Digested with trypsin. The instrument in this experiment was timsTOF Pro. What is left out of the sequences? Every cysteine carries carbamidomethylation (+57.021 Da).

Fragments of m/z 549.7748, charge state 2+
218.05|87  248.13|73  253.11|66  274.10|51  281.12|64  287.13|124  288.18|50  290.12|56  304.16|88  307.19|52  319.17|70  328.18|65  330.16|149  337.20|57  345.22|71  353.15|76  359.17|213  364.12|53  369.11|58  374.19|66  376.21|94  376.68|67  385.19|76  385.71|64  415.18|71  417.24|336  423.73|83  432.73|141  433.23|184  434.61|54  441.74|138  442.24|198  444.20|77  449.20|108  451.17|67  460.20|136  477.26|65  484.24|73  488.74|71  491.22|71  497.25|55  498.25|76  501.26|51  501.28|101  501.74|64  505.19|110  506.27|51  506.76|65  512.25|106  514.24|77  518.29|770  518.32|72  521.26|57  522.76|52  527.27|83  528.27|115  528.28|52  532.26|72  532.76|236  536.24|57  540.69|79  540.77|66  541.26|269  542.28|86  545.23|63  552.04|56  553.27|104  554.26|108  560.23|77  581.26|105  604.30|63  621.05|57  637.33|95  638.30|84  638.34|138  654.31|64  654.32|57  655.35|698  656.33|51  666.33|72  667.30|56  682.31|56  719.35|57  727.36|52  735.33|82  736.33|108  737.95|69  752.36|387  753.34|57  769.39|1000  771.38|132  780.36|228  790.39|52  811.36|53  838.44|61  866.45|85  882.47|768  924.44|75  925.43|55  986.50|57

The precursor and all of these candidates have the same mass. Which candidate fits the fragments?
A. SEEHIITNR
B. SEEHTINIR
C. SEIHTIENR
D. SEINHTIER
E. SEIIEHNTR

D.

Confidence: 99%
Annotated peaks: y2 = 304.16, y3 = 417.24, y4 = 518.29, y5 = 655.35, y5(2+) = 328.18, y6 = 769.39, y6(2+) = 385.19, y7 = 882.47, y7(2+) = 441.74, y8(2+) = 506.27, b3 = 330.16, b4 = 444.20, b5 = 581.26, b6 = 682.31, b8 = 924.44, y2-NH3 = 287.13, y4-NH3 = 501.26, y5-H2O = 637.33, y5-H2O(2+) = 319.17, y6-NH3 = 752.36, y6-NH3(2+) = 376.68, y7-H2O(2+) = 432.73, y7-NH3(2+) = 433.23, y8-H2O(2+) = 497.25, a5 = 553.27, a6 = 654.32, prec-H2O(2+) = 540.77, prec-NH3(2+) = 541.26, int(NHT) = 353.15